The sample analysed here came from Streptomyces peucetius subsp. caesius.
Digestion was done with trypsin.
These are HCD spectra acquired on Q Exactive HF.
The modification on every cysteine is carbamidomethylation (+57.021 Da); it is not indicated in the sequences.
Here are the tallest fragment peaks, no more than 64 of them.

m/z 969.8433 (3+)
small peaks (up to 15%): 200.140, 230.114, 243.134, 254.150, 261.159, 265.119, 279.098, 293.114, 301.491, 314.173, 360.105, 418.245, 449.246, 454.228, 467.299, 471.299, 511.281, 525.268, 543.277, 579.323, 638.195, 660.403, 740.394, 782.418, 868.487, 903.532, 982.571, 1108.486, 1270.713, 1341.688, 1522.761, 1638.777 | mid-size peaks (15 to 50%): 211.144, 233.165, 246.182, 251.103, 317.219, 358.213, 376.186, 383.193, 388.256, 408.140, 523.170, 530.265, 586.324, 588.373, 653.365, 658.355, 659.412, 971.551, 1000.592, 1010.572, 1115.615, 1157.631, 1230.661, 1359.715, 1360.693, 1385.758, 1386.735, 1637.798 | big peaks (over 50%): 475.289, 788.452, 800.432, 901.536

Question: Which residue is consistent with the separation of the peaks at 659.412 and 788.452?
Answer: The distance between the peaks is 129.040, which fits the residue mass of glutamate (E), 129.043.

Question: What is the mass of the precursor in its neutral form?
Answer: 2906.508 Da; that is (m/z − 1.00728) times 3.

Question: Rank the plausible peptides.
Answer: {"AAKPVGEFPIFLDYEDDVLEALSAAVK": "99%"}

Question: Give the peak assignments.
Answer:
int(AK)	200.140
int(PI)	211.144
int(SAA)	230.114
int(IF-CO)	233.165
int(LE)	243.134
y2	246.182
int(DY-CO)	251.103
b3-NH3	254.150
int(IF)	261.159
int(YE-CO)	265.119
int(DY)	279.098
int(YE)	293.114
int(LEA)	314.173
y3	317.219
int(FPI)	358.213
int(EDD)	360.105
int(FLD)	376.186
int(PVGE)	383.193
y4	388.256
int(DYE)	408.140
b9(2+)	449.246
b5	467.299
int(PIFL)	471.299
y5	475.289
int(DYED)	523.170
int(PVGEF)	530.265
b11(2+)	579.323
int(PIFLD)	586.324
y6	588.373
b7	653.365
y7	659.412
b8-H2O	782.418
y8	788.452
b8	800.432
y9	901.536
a10	982.571
b10	1010.572
b11	1157.631
y12	1230.661
b12	1270.713
y13-H2O	1341.688
y13	1359.715
b13	1385.758
y14	1522.761
y15	1637.798

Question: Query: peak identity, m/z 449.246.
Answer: The ion b9(2+) accounts for m/z 449.246: the first 9 residues (AAKPVGEFP), charge 2+.

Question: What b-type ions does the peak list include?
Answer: b5, b7, b8, b9, b10, b11, b12 and b13.

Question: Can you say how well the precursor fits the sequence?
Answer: Error in ppm: +4.4 (calculated m/z 969.8391).